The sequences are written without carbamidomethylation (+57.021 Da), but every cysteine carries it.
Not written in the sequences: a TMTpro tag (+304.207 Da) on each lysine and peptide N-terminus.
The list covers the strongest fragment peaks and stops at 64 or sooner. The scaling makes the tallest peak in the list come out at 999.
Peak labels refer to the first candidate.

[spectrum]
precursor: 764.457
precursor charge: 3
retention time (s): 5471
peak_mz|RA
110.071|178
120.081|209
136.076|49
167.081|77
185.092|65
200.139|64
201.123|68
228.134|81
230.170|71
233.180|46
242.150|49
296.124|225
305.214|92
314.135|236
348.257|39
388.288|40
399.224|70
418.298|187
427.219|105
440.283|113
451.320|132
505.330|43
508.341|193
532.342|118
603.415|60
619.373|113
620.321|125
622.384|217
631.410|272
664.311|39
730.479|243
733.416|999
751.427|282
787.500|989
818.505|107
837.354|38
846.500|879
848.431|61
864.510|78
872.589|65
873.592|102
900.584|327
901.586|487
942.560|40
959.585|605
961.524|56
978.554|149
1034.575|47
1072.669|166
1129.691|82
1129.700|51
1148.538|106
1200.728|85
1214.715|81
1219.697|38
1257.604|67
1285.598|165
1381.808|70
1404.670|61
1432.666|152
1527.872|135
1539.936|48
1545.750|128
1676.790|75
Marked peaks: y1 at 451.320, y2 at 508.341, y3 at 622.384, y4 at 751.427, y5 at 864.510, y6 at 978.554, y9 at 1219.697, b1 at 418.298, b2 at 505.330, b3 at 619.373, b4 at 733.416, b5 at 846.500, b6 at 959.585, b7 at 1072.669, b8 at 1129.691, b9 at 1200.728, y6-NH3 at 961.524, b6-NH3 at 942.560, a5 at 818.505, int. NL-CO at 200.139, int. NL at 228.134, int. IGA at 242.150, cleaved tag at 305.214
First choice: ISNNLLIGAINIENGK
Probability: 99%
Not ruled out: none close
Mods: only the fixed ones
Chemical formula: C89[13C]14H177N23[15N]4O30
Monoisotopic mass: 2290.3506 Da
Intensity explained: 45%
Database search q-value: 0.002
Taxon: Rattus norvegicus
Cleavage: one end was not made by the enzyme
Order taken from the database: none

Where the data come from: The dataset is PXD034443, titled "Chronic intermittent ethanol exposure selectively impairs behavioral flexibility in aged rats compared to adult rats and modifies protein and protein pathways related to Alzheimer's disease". The biological source of the sample is Rattus norvegicus. Recorded for this sample: material: hippocampus; time: aged (70 weeks old at start); tmt mix: ethanol gavage and water gavage rats; fraction: 16. The protein sample was treated with trypsin for digestion. Measurements were performed with Q Exactive HF as the instrument.